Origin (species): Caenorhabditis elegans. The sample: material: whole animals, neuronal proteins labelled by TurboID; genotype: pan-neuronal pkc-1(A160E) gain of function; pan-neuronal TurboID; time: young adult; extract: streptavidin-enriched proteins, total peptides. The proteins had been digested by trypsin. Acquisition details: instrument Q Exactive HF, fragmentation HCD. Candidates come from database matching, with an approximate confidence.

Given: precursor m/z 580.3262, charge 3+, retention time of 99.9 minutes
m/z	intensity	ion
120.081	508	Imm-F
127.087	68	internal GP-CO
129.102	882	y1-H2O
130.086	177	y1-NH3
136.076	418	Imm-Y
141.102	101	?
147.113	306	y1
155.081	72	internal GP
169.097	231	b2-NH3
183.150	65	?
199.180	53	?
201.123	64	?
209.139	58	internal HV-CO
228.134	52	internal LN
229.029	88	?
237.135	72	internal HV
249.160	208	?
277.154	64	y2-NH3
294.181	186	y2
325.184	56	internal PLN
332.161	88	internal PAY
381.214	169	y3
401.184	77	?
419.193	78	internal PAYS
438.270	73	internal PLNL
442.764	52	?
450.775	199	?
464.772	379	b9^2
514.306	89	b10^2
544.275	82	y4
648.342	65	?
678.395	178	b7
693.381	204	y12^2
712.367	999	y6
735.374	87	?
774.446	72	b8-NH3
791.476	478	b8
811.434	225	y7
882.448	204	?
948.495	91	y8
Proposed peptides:
1. KGPAPLNLHVPAYSFK (firm, 99%)
Mods: none | Monoisotopic mass: 1737.9566 Da | Error: +0.1 ppm | Explained intensity: 83% | Bond coverage: 9 of 15 | From protein: Cytochrome b-c1 complex subunit Rieske, mitochondrial (isp-1, O44512) | Species: Caenorhabditis elegans | Measured neutral mass: 1737.957 Da | Order not fixed by the main ion series: K1-A4, P5-N7, P11-A12